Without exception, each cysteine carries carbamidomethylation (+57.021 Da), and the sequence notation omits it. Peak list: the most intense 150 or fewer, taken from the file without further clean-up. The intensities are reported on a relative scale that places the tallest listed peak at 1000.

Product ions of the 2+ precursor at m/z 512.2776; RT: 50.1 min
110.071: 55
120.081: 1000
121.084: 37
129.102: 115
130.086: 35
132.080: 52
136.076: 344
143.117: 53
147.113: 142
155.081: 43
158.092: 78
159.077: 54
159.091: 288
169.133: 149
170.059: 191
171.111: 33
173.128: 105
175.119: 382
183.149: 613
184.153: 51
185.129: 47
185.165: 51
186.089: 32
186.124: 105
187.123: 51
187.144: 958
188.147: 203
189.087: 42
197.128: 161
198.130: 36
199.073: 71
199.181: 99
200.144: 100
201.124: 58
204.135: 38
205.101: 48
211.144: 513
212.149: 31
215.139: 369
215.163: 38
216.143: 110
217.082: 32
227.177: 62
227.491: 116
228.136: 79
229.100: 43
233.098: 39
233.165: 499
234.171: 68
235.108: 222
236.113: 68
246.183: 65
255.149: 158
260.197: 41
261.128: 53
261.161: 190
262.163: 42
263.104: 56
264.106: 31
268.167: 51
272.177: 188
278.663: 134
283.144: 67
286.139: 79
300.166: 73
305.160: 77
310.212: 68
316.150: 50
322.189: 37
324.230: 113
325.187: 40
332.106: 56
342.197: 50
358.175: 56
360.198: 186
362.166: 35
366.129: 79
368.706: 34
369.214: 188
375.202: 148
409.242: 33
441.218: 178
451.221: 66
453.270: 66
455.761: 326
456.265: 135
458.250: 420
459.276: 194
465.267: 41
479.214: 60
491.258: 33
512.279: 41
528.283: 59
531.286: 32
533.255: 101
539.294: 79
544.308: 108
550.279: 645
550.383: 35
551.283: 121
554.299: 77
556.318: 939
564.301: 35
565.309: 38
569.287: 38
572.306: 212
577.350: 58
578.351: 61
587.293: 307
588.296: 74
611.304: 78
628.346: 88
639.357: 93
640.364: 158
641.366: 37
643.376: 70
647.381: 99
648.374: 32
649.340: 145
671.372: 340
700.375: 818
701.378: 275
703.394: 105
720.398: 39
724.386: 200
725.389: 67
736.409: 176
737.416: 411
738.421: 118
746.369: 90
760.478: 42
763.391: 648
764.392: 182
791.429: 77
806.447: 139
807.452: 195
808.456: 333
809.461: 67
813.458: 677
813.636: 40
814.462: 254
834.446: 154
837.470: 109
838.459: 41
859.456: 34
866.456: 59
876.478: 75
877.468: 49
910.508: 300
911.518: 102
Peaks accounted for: 175.119 y1 | 322.189 y2 | 550.279 y4 | 649.340 y5 | 763.391 y6 | 876.478 y7 | 261.161 b2 | 375.202 b3 | 158.092 y1-NH3 | 305.160 y2-NH3 | 533.255 y4-NH3 | 746.369 y6-NH3 | 859.456 y7-NH3 | 358.175 b3-NH3 | 554.299 b5-NH3 | 233.165 a2 | 512.279 precursor²⁺ | 120.081 imm F | 121.084 imm F isotope | 234.171 a2 isotope | 262.163 b2 isotope | 551.283 y4 isotope | 764.392 y6 isotope
Peptide candidates:
  FLNVPMFR | 0.99
Modifications: none
Formula: C49H74N12O10S
Precursor error: +3.4 ppm
Share of listed intensity explained: 21%
Bond coverage: 6 of 7
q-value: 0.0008
Protein match: Exportin-1 (XPO1, E1BE98)
Location: 254-261
Organism: Bos taurus
Stretches of unproven order: P5-M6
Probable second peptide in the scan: LPLLEPWR, 2+, precursor 512.30. Ions: 211.144 b2 | 324.230 b3 | 458.250 y3 | 587.293 y4 | 700.375 y5 | 813.458 y6 | 910.508 y7

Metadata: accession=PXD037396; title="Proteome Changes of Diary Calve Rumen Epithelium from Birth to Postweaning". Species of origin: Bos taurus. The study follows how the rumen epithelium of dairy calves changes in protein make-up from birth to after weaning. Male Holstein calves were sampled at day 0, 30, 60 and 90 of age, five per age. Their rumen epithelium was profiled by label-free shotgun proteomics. Conditions of this sample: strain: Holstein; material: rumen epithelium. The peptides result from digestion with trypsin. These are HCD spectra acquired on Q Exactive HF.